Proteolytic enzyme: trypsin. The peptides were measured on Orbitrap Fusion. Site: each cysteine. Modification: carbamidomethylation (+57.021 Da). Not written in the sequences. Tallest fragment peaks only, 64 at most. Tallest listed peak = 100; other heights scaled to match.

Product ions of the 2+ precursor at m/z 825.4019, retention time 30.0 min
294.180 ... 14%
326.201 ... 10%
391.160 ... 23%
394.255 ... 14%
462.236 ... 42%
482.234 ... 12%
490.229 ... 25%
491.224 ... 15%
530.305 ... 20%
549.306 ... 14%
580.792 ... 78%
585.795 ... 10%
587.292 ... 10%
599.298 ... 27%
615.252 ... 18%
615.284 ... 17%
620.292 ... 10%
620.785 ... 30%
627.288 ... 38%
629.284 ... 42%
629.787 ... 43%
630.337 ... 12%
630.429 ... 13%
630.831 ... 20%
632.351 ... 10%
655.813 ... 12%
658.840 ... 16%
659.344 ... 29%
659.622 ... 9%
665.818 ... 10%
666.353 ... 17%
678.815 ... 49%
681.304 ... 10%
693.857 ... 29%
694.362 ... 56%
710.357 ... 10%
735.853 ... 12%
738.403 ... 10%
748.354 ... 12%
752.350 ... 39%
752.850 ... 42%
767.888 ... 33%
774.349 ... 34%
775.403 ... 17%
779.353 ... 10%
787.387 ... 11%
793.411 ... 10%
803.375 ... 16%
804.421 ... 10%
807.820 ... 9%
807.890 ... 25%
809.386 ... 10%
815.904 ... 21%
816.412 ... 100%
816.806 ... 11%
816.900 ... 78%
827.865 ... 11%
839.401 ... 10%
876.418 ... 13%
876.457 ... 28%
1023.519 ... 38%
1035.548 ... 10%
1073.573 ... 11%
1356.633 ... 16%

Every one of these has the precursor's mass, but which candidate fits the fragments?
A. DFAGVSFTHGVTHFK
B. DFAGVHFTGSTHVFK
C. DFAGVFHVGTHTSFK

The answer is DFAGVHFTGSTHVFK, option B.

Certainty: 0.99
Peak annotations:
y2+	294.180
y4+	530.305
y7+	775.403
y8+	876.457
y9+	1023.519
y10++	580.792
y11++	630.337
y12++	658.840
y13++	694.362
y14++	767.888
b4+	391.160
b5+	490.229
b6+	627.288
b7+	774.349
b12++	629.284
b13+	1356.633
b13++	678.815
b14++	752.350
b12-H2O++	620.292
a5+	462.236
p-H2O++	816.412
p-NH3++	816.900
b12++ M+1	629.787
b14++ M+1	752.850